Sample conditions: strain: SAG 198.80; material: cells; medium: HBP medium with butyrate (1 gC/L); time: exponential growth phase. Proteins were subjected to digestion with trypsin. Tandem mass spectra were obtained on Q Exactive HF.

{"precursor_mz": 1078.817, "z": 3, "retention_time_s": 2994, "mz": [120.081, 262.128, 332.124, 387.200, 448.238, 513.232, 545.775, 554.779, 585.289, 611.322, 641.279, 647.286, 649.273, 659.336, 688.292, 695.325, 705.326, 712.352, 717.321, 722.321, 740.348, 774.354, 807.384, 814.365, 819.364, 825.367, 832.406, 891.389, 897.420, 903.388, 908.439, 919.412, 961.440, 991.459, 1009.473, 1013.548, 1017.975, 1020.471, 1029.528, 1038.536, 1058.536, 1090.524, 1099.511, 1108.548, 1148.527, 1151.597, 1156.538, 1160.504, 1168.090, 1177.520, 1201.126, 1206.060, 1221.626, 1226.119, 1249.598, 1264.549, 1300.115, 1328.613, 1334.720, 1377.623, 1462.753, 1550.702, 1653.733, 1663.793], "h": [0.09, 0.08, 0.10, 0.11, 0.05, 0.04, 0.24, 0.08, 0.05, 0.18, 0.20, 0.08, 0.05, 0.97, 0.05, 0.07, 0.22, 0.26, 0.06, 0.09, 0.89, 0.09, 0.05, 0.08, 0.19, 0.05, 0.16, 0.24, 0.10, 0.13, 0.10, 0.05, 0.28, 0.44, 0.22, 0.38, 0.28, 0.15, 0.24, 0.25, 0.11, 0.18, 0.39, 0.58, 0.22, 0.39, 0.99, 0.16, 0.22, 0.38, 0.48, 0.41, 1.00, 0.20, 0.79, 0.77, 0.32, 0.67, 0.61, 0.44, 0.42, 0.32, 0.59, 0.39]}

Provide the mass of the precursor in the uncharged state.
Multiplying (m/z − 1.00728) by 3 gives a neutral mass of 3233.429 Da.

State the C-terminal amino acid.
Lysine (K).

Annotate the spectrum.
y4 448.238, y6 +PN 659.336, y7 +D 774.354, y9 +RQ 1058.536, y13 1550.702, y14 +L 1663.793, y14²⁺ 832.406, y16²⁺ +EE 961.440, y17²⁺ +L 1017.975, y18²⁺ +Y 1099.511, y19²⁺ +N 1156.538, y20²⁺ +V 1206.060, y21²⁺ +S 1249.598, y22²⁺ +T 1300.115, y23²⁺ +G 1328.613, y17-NH3²⁺ 1009.473, y18-H2O²⁺ 1090.524, y24-NH3²⁺ 1377.623, b3-H2O 332.124, int(PNSVD) 513.232, immonium F 120.081

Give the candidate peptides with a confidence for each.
{"DSFNDGTSVNYLEELEEAYRQDPNSVDK": "99%"}